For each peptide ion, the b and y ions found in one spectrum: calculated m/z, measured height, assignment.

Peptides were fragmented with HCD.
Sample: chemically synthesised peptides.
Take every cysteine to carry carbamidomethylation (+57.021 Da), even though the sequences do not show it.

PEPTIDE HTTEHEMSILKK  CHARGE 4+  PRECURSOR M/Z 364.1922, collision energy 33
147.113[384] y1
194.650[45] y3++
239.114[156] b2
275.208[316] y2
303.635[409] b5++
329.188[25] y8+++
368.156[1000] b6++
388.292[205] y3
433.677[135] b7++
469.204[209] b4
477.193[146] b8++
493.279[23] y8++
588.408[57] y5
606.263[149] b5
735.306[53] b6
953.378[24] b8

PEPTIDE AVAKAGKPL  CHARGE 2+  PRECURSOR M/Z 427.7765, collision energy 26
171.113[475] b2
229.155[756] y2
242.150[118] b3
307.205[233] y6++
342.724[1000] y7++
362.229[77] b8++
370.245[82] b4
392.258[227] y8++
414.271[158] y4
441.282[164] b5
485.308[595] y5
498.303[76] b6
613.403[284] y6
626.398[321] b7
684.440[842] y7

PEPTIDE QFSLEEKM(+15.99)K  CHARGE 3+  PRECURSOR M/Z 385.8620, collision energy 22
147.113[24] y1
211.625[17] y3++
276.147[119] y4++
294.148[50] y2
340.668[163] y5++
363.166[3] b3
397.210[238] y6++
422.243[39] y3
431.719[65] b7++
440.726[1000] y7++
476.250[5] b4
505.237[62] b8++
514.260[134] y8++
551.286[63] y4
605.293[3] b5
680.328[74] y5
734.336[4] b6
793.412[8] y6
880.444[4] y7

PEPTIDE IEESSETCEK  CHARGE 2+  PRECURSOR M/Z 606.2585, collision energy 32
147.113[37] y1
243.134[629] b2
276.155[35] y2
372.177[75] b3
420.674[11] y7++
436.186[171] y3
537.234[272] y4
666.276[105] y5
753.308[233] y6
840.340[513] y7
969.383[1000] y8
1098.426[414] y9

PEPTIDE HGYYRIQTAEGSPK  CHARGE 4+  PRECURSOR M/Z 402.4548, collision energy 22
147.113[77] y1
195.088[10] b2
244.166[240] y2
259.134[9] y5++
306.824[46] b7+++
339.161[53] b5++
340.507[50] b8+++
388.219[346] y4
395.703[189] b6++
459.733[550] b7++
510.257[1000] b8++
517.262[777] y5
545.775[395] b9++
588.299[87] y6
610.296[43] b10++
638.807[14] b11++
689.346[13] y7

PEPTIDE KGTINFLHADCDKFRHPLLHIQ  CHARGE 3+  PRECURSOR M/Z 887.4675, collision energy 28
147.076[791] y1
186.124[69] b2
260.160[591] y2
287.171[101] b3
397.219[737] y3
400.255[132] b4
510.303[224] y4
514.298[114] b5
644.885[418] y10++
720.440[308] y6
774.451[194] b7
782.414[393] y12++
875.446[227] y14++
902.452[174] b15++
911.510[177] b8
943.976[444] y15++
970.981[353] b16++
1000.518[296] y16++
1074.052[167] y17++
1076.049[328] b18++
1097.574[235] b10
1131.073[358] y18++
1132.591[1000] b19++
1187.615[254] y19++
1201.121[360] b20++
1257.663[151] b21++

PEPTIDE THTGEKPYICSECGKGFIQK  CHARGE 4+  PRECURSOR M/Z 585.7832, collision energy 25
147.113[70] y1
239.114[522] b2
275.171[17] y2
340.162[71] b3
360.724[6] y6++
376.190[16] b7++
388.255[7] y3
397.183[5] b4
438.537[7] y11+++
457.722[36] b8++
469.250[62] y8++
476.232[5] y12+++
514.264[37] b9++
526.226[38] b5
535.324[6] y4
562.937[178] y14+++
577.287[108] y10++
592.345[70] y5
594.279[22] b10++
602.603[12] b16+++
605.636[17] y15+++
648.650[7] y16+++
651.626[31] b17+++
654.321[50] b6
657.302[129] y11++
667.657[163] y17+++
689.320[37] b18+++
701.340[1000] y18+++
713.844[76] y12++
720.440[9] y6
732.007[39] b19+++
747.026[9] y19+++
777.462[24] y7
782.332[19] b13++
795.376[51] y13++
810.843[19] b14++
843.903[141] y14++
907.950[5] y15++
914.437[22] b8
937.492[11] y8
976.935[8] b17++
1033.477[13] b18++
1153.567[10] y10

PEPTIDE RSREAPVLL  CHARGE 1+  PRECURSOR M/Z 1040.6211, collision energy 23
441.307[1000] y4
600.321[933] b5
796.442[272] b7
909.526[293] b8